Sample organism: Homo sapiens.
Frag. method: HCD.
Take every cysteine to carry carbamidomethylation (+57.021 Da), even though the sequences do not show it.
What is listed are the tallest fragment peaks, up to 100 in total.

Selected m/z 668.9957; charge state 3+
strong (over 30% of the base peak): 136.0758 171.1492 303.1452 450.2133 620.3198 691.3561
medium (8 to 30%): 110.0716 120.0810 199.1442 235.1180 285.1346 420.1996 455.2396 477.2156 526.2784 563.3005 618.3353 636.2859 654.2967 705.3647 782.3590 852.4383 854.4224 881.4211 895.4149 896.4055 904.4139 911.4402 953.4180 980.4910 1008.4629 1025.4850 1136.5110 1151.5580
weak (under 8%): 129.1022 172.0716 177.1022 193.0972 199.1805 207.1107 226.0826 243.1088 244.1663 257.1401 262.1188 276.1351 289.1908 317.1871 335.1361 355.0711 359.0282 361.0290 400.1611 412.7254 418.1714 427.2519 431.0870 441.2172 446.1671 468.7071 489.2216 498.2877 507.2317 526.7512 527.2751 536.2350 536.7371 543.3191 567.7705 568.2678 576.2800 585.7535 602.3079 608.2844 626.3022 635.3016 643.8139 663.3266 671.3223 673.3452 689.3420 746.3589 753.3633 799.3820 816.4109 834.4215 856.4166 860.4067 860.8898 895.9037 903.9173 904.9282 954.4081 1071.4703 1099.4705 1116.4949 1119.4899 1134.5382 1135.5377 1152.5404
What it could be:
1. VVPHGQSFQNGYAGIFHF, probability 99%
Formula: C95H129N25O24; Calculated monoisotopic mass: 2003.9642 Da; Bond coverage: 12 of 17; Organism: Homo sapiens; Neutral mass: 2003.965 Da
Labelled peaks:
110.07  Imm-H
120.08  Imm-F
136.08  Imm-Y
171.15  a2
172.07  NG internal
199.14  b2
235.12  PH internal
243.11  QN internal
276.14  FQ internal
285.13  y2-H2O
303.15  y2
335.14  NGY internal
420.20  PHGQ internal
450.21  y3
455.24  GIFH internal
507.23  PHGQS internal
563.30  y4
567.77  b11-NH3 2+
576.28  b11 2+
618.34  b6
620.32  y5
654.30  PHGQSF internal
663.33  p-NH3 3+
691.36  y6
705.36  b7
834.42  b8-H2O
852.44  b8
854.42  y7
895.41  y16-NH3 2+
903.92  y16 2+
904.41  y16 2+ isotope
911.44  y8
980.49  b9
1008.46  y9-NH3
1025.49  y9
1134.54  b11-NH3
1136.51  y10-NH3
1151.56  b11